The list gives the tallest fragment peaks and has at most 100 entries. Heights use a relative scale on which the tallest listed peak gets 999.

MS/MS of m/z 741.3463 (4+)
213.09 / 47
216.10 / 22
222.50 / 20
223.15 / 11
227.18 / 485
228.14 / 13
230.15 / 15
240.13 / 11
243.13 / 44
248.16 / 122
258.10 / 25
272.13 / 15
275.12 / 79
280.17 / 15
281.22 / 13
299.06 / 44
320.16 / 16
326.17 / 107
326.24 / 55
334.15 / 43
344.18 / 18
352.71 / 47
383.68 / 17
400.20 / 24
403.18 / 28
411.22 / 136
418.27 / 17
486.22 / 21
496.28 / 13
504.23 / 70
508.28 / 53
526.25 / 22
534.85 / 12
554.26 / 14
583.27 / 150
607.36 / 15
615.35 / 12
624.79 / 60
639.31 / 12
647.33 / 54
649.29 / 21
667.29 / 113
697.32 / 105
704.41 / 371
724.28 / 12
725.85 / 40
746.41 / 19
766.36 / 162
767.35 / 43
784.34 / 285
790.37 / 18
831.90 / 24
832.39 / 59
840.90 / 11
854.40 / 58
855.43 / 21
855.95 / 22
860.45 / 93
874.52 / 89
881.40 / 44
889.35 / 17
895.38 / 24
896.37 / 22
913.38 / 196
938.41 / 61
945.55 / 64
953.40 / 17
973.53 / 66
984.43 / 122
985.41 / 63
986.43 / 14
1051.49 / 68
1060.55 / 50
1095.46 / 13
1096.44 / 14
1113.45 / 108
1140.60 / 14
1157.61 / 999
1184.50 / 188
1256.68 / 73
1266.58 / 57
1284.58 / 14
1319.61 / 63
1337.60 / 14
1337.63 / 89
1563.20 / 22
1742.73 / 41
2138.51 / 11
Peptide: HHQTYVNGLNTALETVAEAESNGDYTK, 0.90
Molecular formula: C126H192N36O47
Theoretical neutral mass: 2961.3741 Da
Precursor mass error: -6.1 ppm
Intensity explained: 39%
Bond coverage: 15 of 26
Taxon: Verticillium dahliae
Precursor neutral mass: 2961.356 Da
Marked peaks: y(7) 784.34, y(8) 913.38, y(11) 1184.50, b(6) 766.36, y(5) 583.27, y(3) 411.22, y(9) 984.43, y(2) 248.16, b(5) 667.29, y(10) 1113.45, int(LET-H2O) 326.17, y(6) 697.32, b(2) 275.12, b(4) 504.23, b(12)-NH3 1319.61, b(11)-NH3++ 624.79, b(5)++ 334.15, b(3) 403.18, b(15)-NH3++ 831.90, y(8)-H2O 895.38, y(8)-NH3 896.37, y(4) 526.25, b(4)-H2O 486.22, b(5)-H2O 649.29, int(LET) 344.18, b(6)++ 383.68, int(AEA) 272.13, y(2)-H2O 230.15, y(10)-NH3 1096.44, y(10)-H2O 1095.46

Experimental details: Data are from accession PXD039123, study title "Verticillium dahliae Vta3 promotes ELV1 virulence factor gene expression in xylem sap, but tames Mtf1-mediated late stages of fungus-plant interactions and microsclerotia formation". The sample analysed here came from Verticillium dahliae JR2. Mycelium grown 5 days in potato dextrose medium; protein extraction, GFP-Trap agarose pull-down, chloroform-methanol extraction, trypsin digest with RapiGest, StageTip cleanup; nanoLC-MS/MS on Q Exactive HF (HCD), MaxQuant/Perseus label-free analysis. Recorded for this sample: strain: JR2; material: mycelium; medium: potato dextrose medium; time: 5 days growth; extract: GFP-Trap pull-down eluate. The sample was digested using trypsin. Instrument used: Q Exactive HF. Note that fragments of known charge are reported as if singly charged.